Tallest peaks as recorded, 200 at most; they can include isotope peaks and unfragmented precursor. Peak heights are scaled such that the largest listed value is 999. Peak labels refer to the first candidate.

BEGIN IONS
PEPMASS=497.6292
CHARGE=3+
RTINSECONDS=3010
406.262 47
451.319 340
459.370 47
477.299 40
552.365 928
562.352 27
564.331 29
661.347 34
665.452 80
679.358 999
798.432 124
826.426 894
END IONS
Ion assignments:
y1 +K[TMTpro]: 451.319
y2 +T: 552.365
y3 +I: 665.452
b1 +[TMTpro]-T: 406.262
b2 +A: 477.299
b3 +S: 564.331
b4 +D: 679.358
b5 +F: 826.426
b4-H2O: 661.347
a5: 798.432
Proposed sequence: [TMTpro]-TASDFITK[TMTpro]
Reliability: 0.99
Chemical formula: C55[13C]14H113N11[15N]4O20
Monoisotopic mass: 1489.8637 Da
Precursor mass error: +1.4 ppm
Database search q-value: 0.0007
Protein: Gelsolin (GSN, P06396)
Protein's organism: Homo sapiens
Neutral mass: 1489.866 Da

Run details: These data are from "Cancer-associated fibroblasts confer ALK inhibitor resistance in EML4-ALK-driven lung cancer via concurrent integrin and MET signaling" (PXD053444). The sample under study is from Homo sapiens. Urea lysis, reduction/alkylation, Lys-C digestion, TMTpro 16-plex labelling, pooling, high-pH reversed-phase fractionation into 24 concatenated fractions; nanoLC C18 120-min gradient, Q Exactive HF-X, top-20 DDA. Conditions of this sample: run type: fraction series; extract: whole proteome (no phospho-enrichment); tmt channels: vehicle (DMSO) or ALK inhibitor (AL1), monoculture or coculture with fibroblasts, 4 replicates each; fraction: 17.